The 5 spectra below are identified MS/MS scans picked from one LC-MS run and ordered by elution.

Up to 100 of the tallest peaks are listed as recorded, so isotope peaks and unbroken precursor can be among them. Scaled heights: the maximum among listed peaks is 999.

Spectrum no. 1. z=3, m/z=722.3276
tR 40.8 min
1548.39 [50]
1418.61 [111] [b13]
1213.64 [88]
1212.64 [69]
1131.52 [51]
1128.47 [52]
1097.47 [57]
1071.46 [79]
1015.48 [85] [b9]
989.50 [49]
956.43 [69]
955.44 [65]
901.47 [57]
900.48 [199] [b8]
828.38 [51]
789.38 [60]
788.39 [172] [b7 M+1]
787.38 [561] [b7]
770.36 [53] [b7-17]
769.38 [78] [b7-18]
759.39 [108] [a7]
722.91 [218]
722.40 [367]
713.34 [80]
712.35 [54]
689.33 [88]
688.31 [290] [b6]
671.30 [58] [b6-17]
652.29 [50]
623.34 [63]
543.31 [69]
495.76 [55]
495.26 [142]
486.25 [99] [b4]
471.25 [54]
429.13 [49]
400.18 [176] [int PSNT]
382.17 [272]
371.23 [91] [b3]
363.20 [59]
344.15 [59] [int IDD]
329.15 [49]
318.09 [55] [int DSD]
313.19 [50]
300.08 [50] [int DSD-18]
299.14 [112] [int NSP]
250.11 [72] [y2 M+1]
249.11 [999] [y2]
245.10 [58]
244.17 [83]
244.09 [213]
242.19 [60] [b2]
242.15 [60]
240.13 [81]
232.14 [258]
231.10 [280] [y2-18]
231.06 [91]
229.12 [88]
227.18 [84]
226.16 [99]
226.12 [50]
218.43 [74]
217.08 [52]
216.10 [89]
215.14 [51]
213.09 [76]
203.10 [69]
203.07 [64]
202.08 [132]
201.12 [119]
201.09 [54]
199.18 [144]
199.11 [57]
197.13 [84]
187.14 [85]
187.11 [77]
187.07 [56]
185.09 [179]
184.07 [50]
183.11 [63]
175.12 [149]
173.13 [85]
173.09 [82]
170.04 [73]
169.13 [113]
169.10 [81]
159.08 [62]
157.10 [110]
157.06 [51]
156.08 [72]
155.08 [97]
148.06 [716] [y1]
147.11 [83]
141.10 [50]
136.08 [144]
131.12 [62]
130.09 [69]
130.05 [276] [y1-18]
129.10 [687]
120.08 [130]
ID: KLEDSDVIDDSNSPSNTVTE
Probability: 99%

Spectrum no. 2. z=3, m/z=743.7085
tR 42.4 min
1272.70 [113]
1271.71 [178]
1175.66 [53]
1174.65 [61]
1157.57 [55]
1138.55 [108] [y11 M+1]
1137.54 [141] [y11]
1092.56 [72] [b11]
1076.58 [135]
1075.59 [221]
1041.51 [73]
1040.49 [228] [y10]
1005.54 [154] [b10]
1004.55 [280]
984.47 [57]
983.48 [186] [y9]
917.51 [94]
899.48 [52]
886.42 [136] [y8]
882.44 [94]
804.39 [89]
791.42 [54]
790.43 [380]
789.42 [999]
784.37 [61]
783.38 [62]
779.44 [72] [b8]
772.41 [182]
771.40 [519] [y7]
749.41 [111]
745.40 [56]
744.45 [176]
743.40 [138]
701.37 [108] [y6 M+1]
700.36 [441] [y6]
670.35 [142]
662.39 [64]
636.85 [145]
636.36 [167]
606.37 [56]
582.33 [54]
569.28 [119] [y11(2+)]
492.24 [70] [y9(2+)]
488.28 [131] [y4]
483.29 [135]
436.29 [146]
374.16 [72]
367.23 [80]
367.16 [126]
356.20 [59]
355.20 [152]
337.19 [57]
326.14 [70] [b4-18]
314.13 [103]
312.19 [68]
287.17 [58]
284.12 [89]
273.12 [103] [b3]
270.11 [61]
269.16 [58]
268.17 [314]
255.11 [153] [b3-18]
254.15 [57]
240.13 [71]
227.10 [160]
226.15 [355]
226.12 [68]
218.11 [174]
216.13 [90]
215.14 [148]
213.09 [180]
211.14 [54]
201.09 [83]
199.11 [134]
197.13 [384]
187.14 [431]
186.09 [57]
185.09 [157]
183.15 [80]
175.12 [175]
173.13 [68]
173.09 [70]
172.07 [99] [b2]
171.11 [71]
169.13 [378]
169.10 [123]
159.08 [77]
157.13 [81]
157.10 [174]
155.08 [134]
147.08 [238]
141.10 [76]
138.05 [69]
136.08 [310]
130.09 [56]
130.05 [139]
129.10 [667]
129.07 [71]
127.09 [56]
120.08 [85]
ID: GNTAPKPLPESPGPDAPDREAL
Probability: 99%

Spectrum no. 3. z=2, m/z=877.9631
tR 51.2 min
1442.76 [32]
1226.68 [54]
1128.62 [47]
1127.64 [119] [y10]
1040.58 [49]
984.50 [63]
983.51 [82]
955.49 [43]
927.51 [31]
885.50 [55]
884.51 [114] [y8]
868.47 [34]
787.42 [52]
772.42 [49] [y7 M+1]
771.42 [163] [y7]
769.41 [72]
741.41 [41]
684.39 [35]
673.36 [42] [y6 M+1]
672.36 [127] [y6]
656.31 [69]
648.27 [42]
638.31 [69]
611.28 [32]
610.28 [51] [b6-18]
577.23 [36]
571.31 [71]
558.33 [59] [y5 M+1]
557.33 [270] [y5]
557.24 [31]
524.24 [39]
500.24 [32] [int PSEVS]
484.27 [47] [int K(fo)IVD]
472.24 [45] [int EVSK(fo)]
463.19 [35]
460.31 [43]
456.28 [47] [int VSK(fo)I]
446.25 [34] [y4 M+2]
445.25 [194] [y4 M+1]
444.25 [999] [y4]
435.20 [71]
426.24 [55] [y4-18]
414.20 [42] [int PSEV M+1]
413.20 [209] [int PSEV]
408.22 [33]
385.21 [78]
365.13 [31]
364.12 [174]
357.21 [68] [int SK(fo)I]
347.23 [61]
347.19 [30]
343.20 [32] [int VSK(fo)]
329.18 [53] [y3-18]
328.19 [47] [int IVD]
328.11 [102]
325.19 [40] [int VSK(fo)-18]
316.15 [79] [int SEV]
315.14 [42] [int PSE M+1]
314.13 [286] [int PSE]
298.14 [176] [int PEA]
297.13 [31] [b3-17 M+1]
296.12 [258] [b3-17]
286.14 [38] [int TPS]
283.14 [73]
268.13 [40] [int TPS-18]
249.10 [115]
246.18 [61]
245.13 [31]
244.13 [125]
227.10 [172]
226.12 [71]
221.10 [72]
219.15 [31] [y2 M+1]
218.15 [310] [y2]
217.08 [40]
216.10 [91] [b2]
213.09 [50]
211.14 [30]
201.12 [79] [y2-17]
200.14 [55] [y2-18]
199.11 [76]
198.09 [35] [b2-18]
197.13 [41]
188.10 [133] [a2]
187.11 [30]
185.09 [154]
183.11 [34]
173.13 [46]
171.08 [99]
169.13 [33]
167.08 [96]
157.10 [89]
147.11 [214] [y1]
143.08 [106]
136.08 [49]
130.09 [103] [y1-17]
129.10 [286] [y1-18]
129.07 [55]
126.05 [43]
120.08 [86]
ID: NTPSEVSK(fo)IVDIPEAK
Probability: 85%
Lower-ranked matches: NTPSEVS(fo)KIVDIPEAK (confidence 5%)
The doubt is over which residue is modified.

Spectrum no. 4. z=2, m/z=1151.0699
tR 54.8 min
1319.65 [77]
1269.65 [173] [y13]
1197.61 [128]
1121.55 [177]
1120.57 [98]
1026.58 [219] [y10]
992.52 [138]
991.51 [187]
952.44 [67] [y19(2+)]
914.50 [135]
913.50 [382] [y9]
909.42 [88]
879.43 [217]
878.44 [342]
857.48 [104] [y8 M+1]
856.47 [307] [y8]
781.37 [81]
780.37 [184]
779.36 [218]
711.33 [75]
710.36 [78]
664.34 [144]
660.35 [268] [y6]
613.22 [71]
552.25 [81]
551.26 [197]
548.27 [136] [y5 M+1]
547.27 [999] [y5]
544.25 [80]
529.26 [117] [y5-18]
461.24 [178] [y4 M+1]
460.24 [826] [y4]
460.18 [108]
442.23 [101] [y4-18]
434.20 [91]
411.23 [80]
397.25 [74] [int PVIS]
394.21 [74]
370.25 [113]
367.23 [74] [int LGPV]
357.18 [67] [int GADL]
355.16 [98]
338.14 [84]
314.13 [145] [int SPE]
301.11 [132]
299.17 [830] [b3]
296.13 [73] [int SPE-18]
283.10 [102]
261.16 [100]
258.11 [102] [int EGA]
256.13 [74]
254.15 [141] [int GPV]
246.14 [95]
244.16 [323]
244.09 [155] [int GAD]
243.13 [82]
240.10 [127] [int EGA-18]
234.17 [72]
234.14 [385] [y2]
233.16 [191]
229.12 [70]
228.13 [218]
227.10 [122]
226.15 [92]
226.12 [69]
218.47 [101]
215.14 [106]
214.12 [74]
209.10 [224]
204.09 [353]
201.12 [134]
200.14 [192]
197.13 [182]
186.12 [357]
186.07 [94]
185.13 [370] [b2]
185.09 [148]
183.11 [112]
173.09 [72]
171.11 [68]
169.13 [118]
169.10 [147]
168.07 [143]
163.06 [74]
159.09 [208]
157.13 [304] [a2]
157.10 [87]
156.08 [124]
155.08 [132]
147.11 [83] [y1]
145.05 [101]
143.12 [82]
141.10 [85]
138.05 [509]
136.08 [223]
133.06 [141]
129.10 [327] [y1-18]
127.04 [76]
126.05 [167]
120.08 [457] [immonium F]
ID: ALNVN(deam)GGFEEGADLGPVISPESK
Probability: 85%
Lower-ranked matches: ALNVNGGFEEGADLGPVISPESK with an M+1 precursor (confidence 5%)
Either deamidation, or the instrument picked a heavier isotope.

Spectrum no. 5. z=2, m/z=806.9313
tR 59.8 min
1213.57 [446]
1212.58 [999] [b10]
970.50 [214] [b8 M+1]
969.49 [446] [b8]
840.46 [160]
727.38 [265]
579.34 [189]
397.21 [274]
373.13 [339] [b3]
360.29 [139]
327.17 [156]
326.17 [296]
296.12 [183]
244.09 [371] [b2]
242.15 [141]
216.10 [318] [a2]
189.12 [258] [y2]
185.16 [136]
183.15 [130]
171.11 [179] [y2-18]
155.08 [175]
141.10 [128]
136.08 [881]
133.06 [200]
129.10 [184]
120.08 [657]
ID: NEELIRVDQDVLGL
Probability: 90%

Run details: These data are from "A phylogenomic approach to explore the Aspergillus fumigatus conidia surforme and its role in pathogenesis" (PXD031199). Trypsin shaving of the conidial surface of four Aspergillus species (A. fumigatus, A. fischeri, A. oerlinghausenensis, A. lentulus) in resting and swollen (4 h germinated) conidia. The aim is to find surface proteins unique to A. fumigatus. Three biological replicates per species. Recorded for this sample: material: conidial surface peptides (trypsin shaving); medium: potato dextrose agar. The peptides result from digestion with trypsin. The mass spectrometer used for acquisition was Q Exactive HF.